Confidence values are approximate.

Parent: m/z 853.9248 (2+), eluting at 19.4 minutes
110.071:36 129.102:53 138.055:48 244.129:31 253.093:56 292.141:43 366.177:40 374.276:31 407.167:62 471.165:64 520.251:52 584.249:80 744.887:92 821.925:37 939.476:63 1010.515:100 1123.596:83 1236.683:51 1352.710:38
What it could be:
  AM(ox)HDIIASDTFDKVK (prob. 90%)
Modifications: oxidation on M2; Elemental formula: C74H119N19O25S; Theoretical neutral mass: 1705.8345 Da; Intensity explained: 92%; Backbone bonds with an ion: 6 of 14; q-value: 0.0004; Source protein: Periplasmic chaperone Spy (spy, P77754); Residues: 86-100; Organism: Escherichia coli; Order not fixed by the main ion series: A1-M2, H3-D4, S8-D12, K13-K15
Assigned peaks:
1010.515: y9
744.887: y13++
1123.596: y10
584.249: b5
471.165: b4
939.476: y8
407.167: b4-CH4SO
253.093: internal-HD
129.102: y1-H2O
520.251: b5-CH4SO
1236.683: y11
292.141: b3-CH4SO
366.177: internal-HDI
821.925: p-CH4SO++
110.071: immonium H
244.129: internal-DK
374.276: y3

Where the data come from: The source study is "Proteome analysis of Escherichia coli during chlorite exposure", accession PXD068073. The sample was obtained from Escherichia coli. The protease here was trypsin. Acquisition instrument: Orbitrap Astral.